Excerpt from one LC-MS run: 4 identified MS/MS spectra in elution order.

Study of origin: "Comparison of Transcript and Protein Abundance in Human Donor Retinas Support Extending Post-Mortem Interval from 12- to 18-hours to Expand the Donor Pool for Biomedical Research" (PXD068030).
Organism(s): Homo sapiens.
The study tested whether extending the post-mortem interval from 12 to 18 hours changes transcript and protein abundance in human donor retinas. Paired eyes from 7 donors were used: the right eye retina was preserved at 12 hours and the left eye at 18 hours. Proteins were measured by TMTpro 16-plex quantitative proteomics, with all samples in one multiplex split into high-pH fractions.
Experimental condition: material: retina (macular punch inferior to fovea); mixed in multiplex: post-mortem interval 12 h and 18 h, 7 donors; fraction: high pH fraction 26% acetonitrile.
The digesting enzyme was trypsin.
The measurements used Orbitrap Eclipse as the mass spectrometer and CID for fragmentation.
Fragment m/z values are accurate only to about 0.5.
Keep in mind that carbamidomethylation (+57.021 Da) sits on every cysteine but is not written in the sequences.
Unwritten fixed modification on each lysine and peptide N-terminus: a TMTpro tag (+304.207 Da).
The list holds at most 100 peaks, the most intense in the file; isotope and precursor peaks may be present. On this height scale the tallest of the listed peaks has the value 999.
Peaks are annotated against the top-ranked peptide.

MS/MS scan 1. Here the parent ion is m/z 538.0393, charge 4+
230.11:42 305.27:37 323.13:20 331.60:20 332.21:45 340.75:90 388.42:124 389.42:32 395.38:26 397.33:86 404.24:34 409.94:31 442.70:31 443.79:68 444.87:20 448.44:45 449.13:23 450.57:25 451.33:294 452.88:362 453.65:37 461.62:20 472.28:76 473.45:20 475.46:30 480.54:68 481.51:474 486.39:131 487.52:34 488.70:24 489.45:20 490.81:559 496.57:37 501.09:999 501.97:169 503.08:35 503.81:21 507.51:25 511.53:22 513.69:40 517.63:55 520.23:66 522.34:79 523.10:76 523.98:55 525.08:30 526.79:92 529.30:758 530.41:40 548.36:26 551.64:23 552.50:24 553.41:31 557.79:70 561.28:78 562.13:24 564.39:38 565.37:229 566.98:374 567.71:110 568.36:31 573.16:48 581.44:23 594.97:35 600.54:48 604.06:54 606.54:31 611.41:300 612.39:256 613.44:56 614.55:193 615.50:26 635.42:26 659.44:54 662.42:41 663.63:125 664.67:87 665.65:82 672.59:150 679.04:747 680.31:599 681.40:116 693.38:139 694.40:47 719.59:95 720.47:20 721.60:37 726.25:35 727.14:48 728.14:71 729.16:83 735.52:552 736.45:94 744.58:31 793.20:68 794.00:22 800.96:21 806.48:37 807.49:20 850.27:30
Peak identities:
340.75,y3++
404.24,b1
451.33,y1
452.88,b8+++
486.39,y9+++
490.81,b9+++
529.30,b10+++ or y10+++
564.39,b2
565.37,y2
566.98,b11+++
614.55,b7++
672.59,y8++
679.04,b8++
680.31,y3
681.40,y3 isotope
693.38,b3
694.40,b3 isotope
729.16,y9++
735.52,b9++
806.48,b4
807.49,b4 isotope
Possible identities:
1) VCEIHFHEIN(+0.98)NK (confidence 95%)

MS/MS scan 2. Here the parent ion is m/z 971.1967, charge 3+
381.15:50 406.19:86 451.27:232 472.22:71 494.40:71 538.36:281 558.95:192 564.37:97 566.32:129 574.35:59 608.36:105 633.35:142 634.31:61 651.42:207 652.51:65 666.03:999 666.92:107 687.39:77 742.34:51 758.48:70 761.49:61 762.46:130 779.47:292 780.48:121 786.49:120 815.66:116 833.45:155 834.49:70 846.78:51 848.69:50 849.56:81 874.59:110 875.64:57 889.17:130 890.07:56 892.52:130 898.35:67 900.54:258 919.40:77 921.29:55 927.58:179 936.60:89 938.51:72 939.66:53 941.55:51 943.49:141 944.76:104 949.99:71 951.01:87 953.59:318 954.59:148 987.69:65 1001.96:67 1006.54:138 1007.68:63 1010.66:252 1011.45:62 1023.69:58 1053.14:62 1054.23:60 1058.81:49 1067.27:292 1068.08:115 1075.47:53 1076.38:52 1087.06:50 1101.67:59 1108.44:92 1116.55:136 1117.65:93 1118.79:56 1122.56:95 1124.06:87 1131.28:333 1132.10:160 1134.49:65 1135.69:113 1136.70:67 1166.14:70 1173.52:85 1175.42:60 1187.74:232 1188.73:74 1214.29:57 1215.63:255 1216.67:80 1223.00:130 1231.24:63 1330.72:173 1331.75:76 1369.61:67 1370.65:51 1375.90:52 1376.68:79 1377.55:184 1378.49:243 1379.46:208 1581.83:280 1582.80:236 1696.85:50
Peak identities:
451.27,y1
494.40,b6++
538.36,y2
558.95,b7++
608.36,b8++
633.35,b3
634.31,b3 isotope
651.42,y3
652.51,y3 isotope
666.03,b9++
758.48,b11++
762.46,y4-NH3
779.47,y4
780.48,y4 isotope
815.66,b12++
874.59,y5-H2O or b5
889.17,b13++
892.52,y5
953.59,b14++
987.69,b6
1006.54,y6
1007.68,y6 isotope
1010.66,b15++ or y15-H2O++
1067.27,b16++ or y16-H2O++
1116.55,b7
1122.56,b17-NH3++ or b17-H2O++
1131.28,b17++
1135.69,y7
1136.70,y7 isotope
1187.74,b18++ or a8
1215.63,b8
1216.67,b8 isotope
1231.24,b19++
1330.72,b9
1331.75,b9 isotope
1581.83,y11
1582.80,y11 isotope
1696.85,y12
Possible identities:
1) RGDQILEVN(+0.98)GQNFENIQLSK (confidence 98%)

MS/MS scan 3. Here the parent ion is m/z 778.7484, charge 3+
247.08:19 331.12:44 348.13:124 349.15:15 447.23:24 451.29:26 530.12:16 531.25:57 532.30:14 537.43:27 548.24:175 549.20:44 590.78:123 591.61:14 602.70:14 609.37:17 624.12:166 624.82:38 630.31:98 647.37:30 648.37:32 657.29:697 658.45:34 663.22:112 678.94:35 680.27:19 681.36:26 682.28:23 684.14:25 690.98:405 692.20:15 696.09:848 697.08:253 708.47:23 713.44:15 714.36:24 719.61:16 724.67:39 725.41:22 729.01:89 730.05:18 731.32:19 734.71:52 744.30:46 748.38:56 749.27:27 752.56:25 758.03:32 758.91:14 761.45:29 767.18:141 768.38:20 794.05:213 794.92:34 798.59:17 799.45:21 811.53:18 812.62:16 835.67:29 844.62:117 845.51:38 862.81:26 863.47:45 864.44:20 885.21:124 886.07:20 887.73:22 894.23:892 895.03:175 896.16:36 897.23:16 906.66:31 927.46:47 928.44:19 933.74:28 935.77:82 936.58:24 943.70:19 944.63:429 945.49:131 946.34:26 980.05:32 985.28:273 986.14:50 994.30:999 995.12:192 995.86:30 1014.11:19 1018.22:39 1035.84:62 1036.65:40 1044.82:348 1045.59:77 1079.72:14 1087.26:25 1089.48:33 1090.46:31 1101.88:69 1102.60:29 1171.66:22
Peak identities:
331.12,y3-NH3
348.13,y3
447.23,y4
531.25,y5-NH3
532.30,y5-NH3 isotope
548.24,y5
549.20,y5 isotope
590.78,b7++
630.31,y6-NH3 or b8-H2O++
647.37,y6
696.09,b9++
748.38,y7
749.27,y7 isotope
794.05,b11++
844.62,b12++
885.21,b13-H2O++
894.23,b13++
935.77,b14-H2O++
944.63,b14++ or y9
985.28,b15-H2O++
994.30,b15++
1044.82,b16++
Possible identities:
1) EIYFHGEPIPVTVTVTNN (confidence 99%)

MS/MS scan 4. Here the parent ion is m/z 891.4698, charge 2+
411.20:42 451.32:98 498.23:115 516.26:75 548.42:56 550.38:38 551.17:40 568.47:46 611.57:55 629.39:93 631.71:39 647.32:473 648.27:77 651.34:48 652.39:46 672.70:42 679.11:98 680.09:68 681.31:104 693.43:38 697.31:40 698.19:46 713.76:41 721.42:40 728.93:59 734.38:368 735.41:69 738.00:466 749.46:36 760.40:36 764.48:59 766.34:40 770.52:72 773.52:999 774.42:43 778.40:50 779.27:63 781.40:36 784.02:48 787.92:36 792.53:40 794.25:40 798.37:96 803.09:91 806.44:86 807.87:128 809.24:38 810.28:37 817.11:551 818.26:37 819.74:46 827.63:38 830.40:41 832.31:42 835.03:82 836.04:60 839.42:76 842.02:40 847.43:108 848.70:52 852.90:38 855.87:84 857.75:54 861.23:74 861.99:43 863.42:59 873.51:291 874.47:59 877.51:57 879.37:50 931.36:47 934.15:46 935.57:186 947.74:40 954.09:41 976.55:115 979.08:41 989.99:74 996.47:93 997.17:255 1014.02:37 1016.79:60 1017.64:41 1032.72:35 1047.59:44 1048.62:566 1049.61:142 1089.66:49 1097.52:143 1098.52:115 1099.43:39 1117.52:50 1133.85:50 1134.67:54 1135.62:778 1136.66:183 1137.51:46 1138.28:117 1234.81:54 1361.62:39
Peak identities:
550.38,y5
629.39,y6-H2O
647.32,y6
648.27,y6 isotope
693.43,b3
734.38,y7
735.41,y7 isotope
806.44,b4
847.43,y8
935.57,b5
976.55,y9
1048.62,b6
1049.61,b6 isotope
1089.66,y10
1135.62,b7
1136.66,b7 isotope
Possible identities:
1) TWTLELSPELASM (confidence 99%)